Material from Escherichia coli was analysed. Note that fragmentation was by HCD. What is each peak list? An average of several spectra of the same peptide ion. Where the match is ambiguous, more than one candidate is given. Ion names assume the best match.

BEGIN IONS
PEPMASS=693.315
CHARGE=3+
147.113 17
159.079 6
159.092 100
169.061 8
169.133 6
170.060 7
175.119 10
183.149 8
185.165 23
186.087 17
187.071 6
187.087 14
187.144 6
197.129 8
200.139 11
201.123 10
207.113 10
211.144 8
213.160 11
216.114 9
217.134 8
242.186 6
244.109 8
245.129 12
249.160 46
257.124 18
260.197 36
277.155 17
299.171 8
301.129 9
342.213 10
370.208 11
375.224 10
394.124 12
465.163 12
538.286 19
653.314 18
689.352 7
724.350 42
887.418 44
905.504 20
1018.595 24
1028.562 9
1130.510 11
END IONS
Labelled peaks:
- y1, 147.11
- y2, 260.20
- y3, 375.22
- y4, 538.29
- y5, 653.31
- y6, 724.35
- y7, 887.42
- y9, 1130.51
- b2, 277.16
- y2-H2O, 242.19
- a2, 249.16
- AD-CO internal, 159.08
- QG internal, 186.09
- AD internal, 187.07
- GW-CO internal, 216.11
- GW internal, 244.11
- QQ internal, 257.12
- WN internal, 301.13
- DYD internal, 394.12
- ADYD internal, 465.16
- immonium W, 159.09
Leading candidate: YLWNDQQGWYADYDLK (very high)
Modified residues: none | Calculated monoisotopic mass: 2076.9218 Da | Protein match: Periplasmic trehalase (treA, P13482) | Residues: 378-393 | Taxon: Escherichia coli | Order not fixed by the main ion series: Y1-L2, W3-Q7, G8-W9